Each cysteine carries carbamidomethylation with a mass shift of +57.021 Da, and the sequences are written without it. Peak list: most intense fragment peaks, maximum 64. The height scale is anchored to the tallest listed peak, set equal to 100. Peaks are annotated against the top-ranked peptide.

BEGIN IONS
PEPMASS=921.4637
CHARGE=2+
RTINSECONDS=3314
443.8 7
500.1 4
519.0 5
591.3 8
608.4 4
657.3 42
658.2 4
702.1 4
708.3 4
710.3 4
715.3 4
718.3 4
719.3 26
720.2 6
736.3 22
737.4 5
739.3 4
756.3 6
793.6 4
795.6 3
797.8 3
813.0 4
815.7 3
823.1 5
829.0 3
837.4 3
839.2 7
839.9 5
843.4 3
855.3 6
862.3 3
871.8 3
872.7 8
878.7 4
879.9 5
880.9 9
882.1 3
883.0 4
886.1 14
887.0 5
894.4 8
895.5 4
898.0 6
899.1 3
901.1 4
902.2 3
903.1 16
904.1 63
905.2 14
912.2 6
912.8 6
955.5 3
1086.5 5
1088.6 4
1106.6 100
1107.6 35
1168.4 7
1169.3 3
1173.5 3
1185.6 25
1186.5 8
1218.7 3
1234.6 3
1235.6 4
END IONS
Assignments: 657.3 -> y7 | 1106.6 -> y12 | 1234.6 -> y13 +Q | 608.4 -> b5 | 736.3 -> b6 +Q | 1086.5 -> b10 | 1185.6 -> b11 +V | 837.4 -> y9-H2O | 894.4 -> y10-H2O | 1088.6 -> y12-H2O | 591.3 -> b5-NH3 | 718.3 -> b6-H2O | 719.3 -> b6-NH3 | 708.3 -> a6 | 658.2 -> y7 isotope | 720.2 -> b6-NH3 isotope | 737.4 -> b6 isotope | 1107.6 -> y12 isotope | 1186.5 -> b11 isotope
Best match: CGINYQPPGVVPGGDLAK
Confidence: 90%
PTMs: only the fixed ones
Chemical formula: C81H128N22O25S
Mass error: -0.7 ppm
Intensity explained: 52%
Bonds covered: 4 of 17
Neutral mass: 1840.913 Da
Residues whose order the peaks leave open: C1-Y5, P7-V10, P12-K18

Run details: Protease: trypsin. Fragmentation method: CID. Fragment m/z values are accurate only to about 0.5.